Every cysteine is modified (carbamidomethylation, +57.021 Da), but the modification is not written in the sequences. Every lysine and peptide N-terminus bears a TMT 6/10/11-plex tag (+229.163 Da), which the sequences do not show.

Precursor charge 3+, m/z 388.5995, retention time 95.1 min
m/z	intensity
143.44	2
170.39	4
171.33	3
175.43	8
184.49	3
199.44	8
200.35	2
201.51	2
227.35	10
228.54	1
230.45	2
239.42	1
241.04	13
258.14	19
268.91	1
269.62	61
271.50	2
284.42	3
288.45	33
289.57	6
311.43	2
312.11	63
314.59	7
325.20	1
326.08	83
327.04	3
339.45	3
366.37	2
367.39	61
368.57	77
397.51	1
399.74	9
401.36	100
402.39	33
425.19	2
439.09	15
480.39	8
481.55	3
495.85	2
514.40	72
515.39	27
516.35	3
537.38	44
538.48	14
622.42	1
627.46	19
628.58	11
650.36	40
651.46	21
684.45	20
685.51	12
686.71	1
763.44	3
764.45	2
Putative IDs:
1) HLGLILLR (very high)
Chemical formula: C52[13C]4H99N14[15N]O11
Monoisotopic mass: 1162.7753 Da
Mass error: +1.2 ppm
Bond coverage: 6 of 7
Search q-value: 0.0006
Protein: Sm protein B (PAPYR_8010, A0ABQ8UBN9)
Protein positions: 66-73
Organism: Paratrimastix pyriformis
Precursor neutral mass: 1162.777 Da
Stretches of unproven order: L7-R8
Fragment annotation: 401.36 [y3]; 326.08 [b4 2+]; 514.40 [y4]; 367.39 [b1]; 269.62 [b3 2+]; 537.38 [b3]; 650.36 [b4]; 288.45 [y2]; 402.39 [y3 isotope]; 515.39 [y4 isotope]; 651.46 [b4 isotope]; 684.45 [y6]; 258.14 [y4 2+]; 627.46 [y5]; 439.09 [b6 2+]; 538.48 [b3 isotope]; 241.04 [b2 2+]; 685.51 [y6 isotope]; 399.74 [y7 2+]; 480.39 [b2]; 314.59 [y5 2+]; 481.55 [b2 isotope]; 763.44 [b5]; 764.45 [b5 isotope]

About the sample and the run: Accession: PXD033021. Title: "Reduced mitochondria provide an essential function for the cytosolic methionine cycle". Sample organism: Paratrimastix pyriformis. Digestion enzyme: trypsin. Fragment spectra were generated by CID and measured on Orbitrap Fusion. Fragment tolerance: 0.5 m/z.